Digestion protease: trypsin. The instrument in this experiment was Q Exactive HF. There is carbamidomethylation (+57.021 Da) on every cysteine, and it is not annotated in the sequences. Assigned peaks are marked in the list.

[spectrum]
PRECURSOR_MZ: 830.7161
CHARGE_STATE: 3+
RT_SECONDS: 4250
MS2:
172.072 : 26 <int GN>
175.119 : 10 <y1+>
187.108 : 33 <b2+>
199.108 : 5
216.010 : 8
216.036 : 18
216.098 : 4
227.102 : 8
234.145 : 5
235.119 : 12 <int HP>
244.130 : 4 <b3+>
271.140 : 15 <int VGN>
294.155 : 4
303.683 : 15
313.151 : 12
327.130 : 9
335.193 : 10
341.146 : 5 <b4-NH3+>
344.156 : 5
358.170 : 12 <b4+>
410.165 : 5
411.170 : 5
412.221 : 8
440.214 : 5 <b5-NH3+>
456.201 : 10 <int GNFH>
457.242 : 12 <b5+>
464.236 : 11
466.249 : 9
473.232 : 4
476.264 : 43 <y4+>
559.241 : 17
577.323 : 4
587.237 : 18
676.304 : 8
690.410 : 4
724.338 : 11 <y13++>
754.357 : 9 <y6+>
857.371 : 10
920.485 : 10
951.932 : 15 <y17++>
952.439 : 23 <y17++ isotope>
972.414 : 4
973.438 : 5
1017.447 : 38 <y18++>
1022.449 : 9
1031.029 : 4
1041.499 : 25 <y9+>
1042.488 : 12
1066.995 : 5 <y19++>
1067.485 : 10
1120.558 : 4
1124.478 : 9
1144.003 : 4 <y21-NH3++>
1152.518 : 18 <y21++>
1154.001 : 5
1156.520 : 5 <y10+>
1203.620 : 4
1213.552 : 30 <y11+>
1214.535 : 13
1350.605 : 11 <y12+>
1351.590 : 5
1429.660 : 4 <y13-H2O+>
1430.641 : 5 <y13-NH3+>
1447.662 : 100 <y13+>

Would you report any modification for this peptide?
No, there is none to report.

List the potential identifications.
- SVGNVMGNFHPHGDSSIYDAMVR (0.99)